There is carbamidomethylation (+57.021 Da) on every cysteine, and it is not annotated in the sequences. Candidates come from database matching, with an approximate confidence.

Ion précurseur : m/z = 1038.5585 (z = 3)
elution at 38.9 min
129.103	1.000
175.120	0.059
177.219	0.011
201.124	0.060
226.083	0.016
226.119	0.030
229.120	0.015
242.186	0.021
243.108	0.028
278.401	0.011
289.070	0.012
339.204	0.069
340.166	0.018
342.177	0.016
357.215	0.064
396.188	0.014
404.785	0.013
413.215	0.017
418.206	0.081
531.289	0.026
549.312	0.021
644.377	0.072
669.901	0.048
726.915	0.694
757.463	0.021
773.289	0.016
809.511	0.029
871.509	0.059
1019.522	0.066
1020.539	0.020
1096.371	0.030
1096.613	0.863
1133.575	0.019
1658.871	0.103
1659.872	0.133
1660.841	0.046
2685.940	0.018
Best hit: (+42.01)-GLAYCHRQKVLHRDLKPQNLLINER - strong
Modified residues: acetylation on the N-terminus | Elemental formula: C136H225N45O37S | Theoretical neutral mass: 3112.6829 Da | Matched intensity: 54% | Backbone bonds with an ion: 8 of 24 | Source protein: Cyclin-dependent kinase 16 (CDK16, Q00536) | Organism: Homo sapiens | Neutral mass: 3112.654 Da | Stretches of unproven order: G1-R13, D14-K16, P17-Q18, N23-E24
Ion assignments: y1 (175.120), internal DL-CO (201.124), internal PQ (226.119), internal DL (229.120), internal LK (242.186), internal QN (243.108), internal DLK (357.215), y3 (418.206), y4 (531.289), y5 (644.377), y12^2 (726.915), y6 (757.463), y7 (871.509), y9 (1096.613)

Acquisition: The sample derives from Homo sapiens. The protein sample was treated with trypsin for digestion. The data were collected using HCD fragmentation.